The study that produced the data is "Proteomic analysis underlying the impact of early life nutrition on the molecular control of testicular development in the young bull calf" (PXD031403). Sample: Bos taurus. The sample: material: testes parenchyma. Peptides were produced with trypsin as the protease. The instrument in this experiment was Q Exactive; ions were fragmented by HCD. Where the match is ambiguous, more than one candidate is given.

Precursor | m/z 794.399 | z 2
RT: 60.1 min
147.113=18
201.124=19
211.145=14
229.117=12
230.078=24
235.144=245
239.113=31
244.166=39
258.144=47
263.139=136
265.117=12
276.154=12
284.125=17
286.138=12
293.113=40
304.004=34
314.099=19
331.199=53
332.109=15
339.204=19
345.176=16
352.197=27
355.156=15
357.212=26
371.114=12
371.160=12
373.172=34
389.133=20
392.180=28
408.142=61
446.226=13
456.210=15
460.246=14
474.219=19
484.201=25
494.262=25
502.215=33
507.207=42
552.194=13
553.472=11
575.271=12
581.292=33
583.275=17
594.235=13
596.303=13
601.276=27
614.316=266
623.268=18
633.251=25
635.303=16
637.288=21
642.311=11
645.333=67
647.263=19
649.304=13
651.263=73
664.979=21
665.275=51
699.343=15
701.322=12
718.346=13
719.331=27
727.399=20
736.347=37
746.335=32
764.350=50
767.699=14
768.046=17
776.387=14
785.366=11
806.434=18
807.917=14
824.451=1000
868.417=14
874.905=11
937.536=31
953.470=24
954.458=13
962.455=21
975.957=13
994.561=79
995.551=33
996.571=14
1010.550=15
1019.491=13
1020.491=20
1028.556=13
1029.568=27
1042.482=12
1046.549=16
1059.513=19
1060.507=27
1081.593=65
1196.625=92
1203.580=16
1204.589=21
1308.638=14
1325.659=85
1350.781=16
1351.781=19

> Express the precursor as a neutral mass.
Taking the proton mass 1.00728 off the m/z and then multiplying by 2 gives 1586.783 Da.

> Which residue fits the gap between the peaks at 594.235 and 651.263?
It works out to 57.028, which fits glycine (G) (residue mass 57.021).

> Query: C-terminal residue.
It is lysine (K).

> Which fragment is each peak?
y1 at 147.113, y2 at 244.166, y3 at 331.199, y4 at 446.226, y6 at 614.316, y7 at 727.399, y8 at 824.451, y9 at 937.536, y10 at 994.561, y11 at 1081.593, y12 at 1196.625, y13 at 1325.659, b2 at 263.139, b3 at 392.180, b4 at 507.207, b5 at 594.235, b6 at 651.263, b7 at 764.350, y6-H2O at 596.303, y8-H2O at 806.434, y13-NH3 at 1308.638, y14-NH3 2+ at 736.347, b6-H2O at 633.251, b7-H2O at 746.335, a2 at 235.144, a6 at 623.268, IP internal at 211.145, SGI internal at 258.144, YE-CO internal at 265.117, PAD internal at 284.125, YE internal at 293.113, EDS-H2O internal at 314.099, EDS internal at 332.109, DSGI internal at 373.172, EDSG internal at 389.133, YED internal at 408.142, PLPAD internal at 494.262, PLPADS internal at 581.292

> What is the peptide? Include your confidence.
VYEDSGIPLPADSPK (prob. 0.99)

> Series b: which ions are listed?
b2, b3, b4, b5, b6 and b7.